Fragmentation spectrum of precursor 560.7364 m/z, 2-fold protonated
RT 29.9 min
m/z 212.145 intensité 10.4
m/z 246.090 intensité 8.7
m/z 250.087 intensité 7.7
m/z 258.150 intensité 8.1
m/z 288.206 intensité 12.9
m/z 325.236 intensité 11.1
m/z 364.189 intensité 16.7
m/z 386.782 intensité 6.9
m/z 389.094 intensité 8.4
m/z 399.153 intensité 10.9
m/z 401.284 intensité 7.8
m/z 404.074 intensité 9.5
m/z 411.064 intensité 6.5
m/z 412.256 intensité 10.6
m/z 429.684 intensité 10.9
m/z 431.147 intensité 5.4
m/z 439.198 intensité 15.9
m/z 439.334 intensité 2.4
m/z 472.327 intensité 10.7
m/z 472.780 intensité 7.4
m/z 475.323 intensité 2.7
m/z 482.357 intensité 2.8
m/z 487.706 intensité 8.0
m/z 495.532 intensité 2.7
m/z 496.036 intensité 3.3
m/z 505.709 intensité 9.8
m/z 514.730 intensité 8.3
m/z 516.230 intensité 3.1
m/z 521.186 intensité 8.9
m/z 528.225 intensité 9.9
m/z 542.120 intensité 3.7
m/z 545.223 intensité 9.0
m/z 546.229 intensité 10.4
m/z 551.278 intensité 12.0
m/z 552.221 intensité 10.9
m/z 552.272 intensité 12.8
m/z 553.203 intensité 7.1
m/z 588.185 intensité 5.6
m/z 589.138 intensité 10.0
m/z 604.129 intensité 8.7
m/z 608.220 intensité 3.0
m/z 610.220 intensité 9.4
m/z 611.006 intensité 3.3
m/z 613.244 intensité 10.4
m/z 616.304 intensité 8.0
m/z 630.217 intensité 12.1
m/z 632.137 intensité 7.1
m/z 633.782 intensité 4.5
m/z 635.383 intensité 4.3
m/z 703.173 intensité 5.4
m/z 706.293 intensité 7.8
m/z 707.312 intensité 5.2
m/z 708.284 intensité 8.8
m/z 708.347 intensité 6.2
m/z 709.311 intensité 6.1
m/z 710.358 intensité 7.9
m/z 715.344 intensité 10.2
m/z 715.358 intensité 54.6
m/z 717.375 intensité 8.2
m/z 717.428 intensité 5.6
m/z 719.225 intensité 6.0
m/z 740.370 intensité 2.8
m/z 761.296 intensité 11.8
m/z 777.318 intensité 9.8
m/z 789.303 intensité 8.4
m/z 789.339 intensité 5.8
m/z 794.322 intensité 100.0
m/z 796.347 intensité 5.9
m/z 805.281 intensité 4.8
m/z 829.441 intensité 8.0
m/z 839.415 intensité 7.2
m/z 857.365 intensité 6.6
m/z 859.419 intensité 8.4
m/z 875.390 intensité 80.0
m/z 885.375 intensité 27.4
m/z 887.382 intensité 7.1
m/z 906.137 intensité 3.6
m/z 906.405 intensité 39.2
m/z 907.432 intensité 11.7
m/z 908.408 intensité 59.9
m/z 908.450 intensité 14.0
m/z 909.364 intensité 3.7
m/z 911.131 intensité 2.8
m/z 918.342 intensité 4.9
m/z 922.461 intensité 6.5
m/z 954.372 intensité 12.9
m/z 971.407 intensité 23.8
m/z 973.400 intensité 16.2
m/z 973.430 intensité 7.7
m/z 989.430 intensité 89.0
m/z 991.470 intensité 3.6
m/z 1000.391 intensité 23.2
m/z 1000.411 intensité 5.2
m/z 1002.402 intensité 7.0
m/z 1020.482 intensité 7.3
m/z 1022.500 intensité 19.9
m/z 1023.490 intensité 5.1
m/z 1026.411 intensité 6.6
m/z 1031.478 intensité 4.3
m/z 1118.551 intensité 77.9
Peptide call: MNC(+57.02)Y(+79.97)ALIR
Conf.: firm
Mods: carbamidomethylation on C3 and phosphorylation on Y4; Elemental formula: C44H74N13O15PS2; Monoisotopic mass: 1119.4606 Da; Explained intensity: 24%; Backbone bonds with an ion: 6 of 7; Species: Homo sapiens; Stretches of unproven order: I7-R8
Assigned peaks:
- 288.206: y2 +IR
- 401.284: y3 +L
- 472.327: y4 +A
- 715.358: y5 +Y(+79.97)
- 875.390: y6 +C(+57.02)
- 989.430: y7 +N
- 246.090: b2 +MN
- 429.684: y6-NH3 2+
- 389.094: b3-NH3
- 632.137: b4-NH3
- 703.173: b5-NH3
- 552.221: precursor-NH3 2+

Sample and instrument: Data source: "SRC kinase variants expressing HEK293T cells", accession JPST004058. The biological source of the sample is Homo sapiens. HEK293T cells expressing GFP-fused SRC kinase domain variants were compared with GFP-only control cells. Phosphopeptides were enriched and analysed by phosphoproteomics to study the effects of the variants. Recorded for this sample: strain: HEK293T; material: cell lysate; extract: TiO2 phosphopeptide enrichment. Proteins were proteolysed with trypsin.